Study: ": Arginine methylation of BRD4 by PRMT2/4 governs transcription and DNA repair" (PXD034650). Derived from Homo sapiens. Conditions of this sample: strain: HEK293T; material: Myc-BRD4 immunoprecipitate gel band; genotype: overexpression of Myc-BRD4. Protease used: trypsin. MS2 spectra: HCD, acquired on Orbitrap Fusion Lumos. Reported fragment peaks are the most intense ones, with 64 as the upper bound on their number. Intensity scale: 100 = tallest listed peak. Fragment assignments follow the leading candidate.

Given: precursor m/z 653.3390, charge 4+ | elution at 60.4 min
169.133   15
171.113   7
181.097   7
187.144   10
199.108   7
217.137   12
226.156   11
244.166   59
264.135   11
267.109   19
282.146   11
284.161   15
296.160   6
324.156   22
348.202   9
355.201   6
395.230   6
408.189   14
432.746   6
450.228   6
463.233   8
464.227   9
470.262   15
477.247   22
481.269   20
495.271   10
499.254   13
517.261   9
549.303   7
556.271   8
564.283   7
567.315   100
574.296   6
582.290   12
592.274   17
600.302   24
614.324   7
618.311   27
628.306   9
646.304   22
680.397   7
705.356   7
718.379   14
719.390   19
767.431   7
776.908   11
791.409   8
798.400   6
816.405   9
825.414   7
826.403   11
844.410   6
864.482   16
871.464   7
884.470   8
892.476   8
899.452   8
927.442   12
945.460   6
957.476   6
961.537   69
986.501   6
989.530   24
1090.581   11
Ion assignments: 171.113: internal TP-CO, 181.097: internal TP-H2O, 199.108: internal TP, 226.156: y2-H2O, 244.166: y2, 264.135: internal PPS-H2O, 267.109: internal HE, 282.146: internal PPS, 284.161: y5²⁺, 324.156: internal EPP, 348.202: internal PIH, 355.201: y3-H2O, 395.230: internal PPSL, 432.746: y8²⁺, 463.233: internal DPIH, 464.227: b9-H2O²⁺, 470.262: y4, 477.247: internal PIHE, 481.269: y9²⁺, 499.254: b5-H2O, 517.261: b5, 549.303: y5-H2O, 567.315: y5, 574.296: internal PIHEP, 600.302: b6-H2O, 614.324: y11²⁺, 618.311: b6, 680.397: y6, 719.390: y13²⁺, 767.431: y7, 776.908: y14²⁺, 798.400: b8-H2O, 816.405: b8, 825.414: b15²⁺, 864.482: y8, 927.442: b9-H2O, 945.460: b9, 961.537: y9, 1090.581: y10
Likeliest peptide: KADTTTPTT[Formyl]IDPIHEPPSLPPEPK
Certainty: toss-up, 45%
Not ruled out: KADTTTPT[Formyl]TIDPIHEPPSLPPEPK (long shot, 35%)
Source protein: Bromodomain-containing protein 4 (BRD4, O60885) | Residues: 291-314 | Species: Homo sapiens | Measured neutral mass: 2609.327 Da